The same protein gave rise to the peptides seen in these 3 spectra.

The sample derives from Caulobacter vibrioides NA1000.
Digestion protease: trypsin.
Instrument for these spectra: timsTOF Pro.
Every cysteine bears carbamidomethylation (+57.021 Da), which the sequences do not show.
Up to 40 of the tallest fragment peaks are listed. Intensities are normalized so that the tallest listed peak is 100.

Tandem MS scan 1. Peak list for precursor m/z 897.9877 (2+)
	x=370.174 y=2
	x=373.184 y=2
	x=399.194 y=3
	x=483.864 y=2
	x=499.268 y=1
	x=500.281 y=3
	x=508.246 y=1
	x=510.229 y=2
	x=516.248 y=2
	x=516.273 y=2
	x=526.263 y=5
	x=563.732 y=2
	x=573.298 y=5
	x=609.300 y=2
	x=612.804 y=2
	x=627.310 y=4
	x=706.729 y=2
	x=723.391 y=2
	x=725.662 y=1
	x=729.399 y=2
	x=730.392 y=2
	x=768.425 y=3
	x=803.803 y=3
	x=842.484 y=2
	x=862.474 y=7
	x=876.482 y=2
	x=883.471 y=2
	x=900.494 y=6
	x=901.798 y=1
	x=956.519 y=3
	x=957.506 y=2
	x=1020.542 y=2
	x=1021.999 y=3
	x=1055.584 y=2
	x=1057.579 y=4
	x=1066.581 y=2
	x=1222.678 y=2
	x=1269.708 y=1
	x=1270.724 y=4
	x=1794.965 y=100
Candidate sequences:
1) APGGSGVTLVNIGVGPSNAK, 0.99
Marked peaks: 516.27 [y_5]; 573.30 [y_6 +G]; 729.40 [y_8 +GV]; 842.48 [y_9 +I]; 956.52 [y_10 +N]; 1055.58 [y_11 +V]; 1269.71 [y_13 +TL]; 862.47 [y_19^2]; 370.17 [b_5]; 526.26 [b_7 +GV]; 627.31 [b_8 +T]; 1066.58 [b_12]; 1222.68 [b_14 +GV]; 508.25 [b_7-18]; 609.30 [b_8-18]; 1794.97 [precursor]

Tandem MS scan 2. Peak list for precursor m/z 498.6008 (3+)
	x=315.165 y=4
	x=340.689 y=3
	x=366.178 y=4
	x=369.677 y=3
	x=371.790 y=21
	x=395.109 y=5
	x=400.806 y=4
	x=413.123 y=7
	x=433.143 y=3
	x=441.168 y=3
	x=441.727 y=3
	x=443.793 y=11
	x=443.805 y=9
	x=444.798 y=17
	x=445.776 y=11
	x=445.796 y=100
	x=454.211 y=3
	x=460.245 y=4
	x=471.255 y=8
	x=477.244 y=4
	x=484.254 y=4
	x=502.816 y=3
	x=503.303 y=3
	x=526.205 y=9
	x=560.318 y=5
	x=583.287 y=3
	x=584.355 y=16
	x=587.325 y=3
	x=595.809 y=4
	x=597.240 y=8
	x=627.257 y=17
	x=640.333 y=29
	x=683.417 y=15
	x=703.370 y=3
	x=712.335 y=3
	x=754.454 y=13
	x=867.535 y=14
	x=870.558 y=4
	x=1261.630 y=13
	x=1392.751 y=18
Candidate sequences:
1) TICDHLAVLRPQA, 0.99
Marked peaks: 315.17 [y_3 +PQA]; 584.36 [y_5 +LR]; 683.42 [y_6 +V]; 754.45 [y_7 +A]; 867.54 [y_8 +L]; 560.32 [y_10^2 +DH]; 640.33 [y_11^2 +C]; 1392.75 [y_12 +I]; 627.26 [b_5]; 1261.63 [y_11-18]; 366.18 [internal DHL]; 413.12 [internal CDH]; 526.21 [internal ICDH]

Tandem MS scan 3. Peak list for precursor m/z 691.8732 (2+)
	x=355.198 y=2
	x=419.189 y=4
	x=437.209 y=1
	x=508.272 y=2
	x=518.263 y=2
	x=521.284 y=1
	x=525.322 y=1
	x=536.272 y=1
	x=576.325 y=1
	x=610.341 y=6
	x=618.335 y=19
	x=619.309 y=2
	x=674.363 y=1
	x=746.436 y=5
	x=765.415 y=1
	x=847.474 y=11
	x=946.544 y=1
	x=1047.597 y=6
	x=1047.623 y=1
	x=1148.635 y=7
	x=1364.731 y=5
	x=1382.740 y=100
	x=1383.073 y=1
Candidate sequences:
1) YATTVTKPAQFR, 0.99
Marked peaks: 521.28 [y_4]; 618.34 [y_5 +P]; 746.44 [y_6 +K]; 847.47 [y_7 +T]; 946.54 [y_8 +V]; 1047.60 [y_9 +T]; 1148.64 [y_10 +T]; 610.34 [y_11^2 +A]; 437.21 [b_4]; 536.27 [b_5 +V]; 765.42 [b_7 +TK]; 419.19 [b_4-18]; 518.26 [b_5-18]; 619.31 [b_6-18]; 1382.74 [precursor]

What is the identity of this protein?
AMP nucleosidase (amn, A0A0H3C461).

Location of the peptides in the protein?
YATTVTKPAQFR (80-91), APGGSGVTLVNIGVGPSNAK (267-286), TICDHLAVLRPQA (287-299).

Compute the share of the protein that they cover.
Of the 484 residues in the protein, the peptides cover 45, or 9%.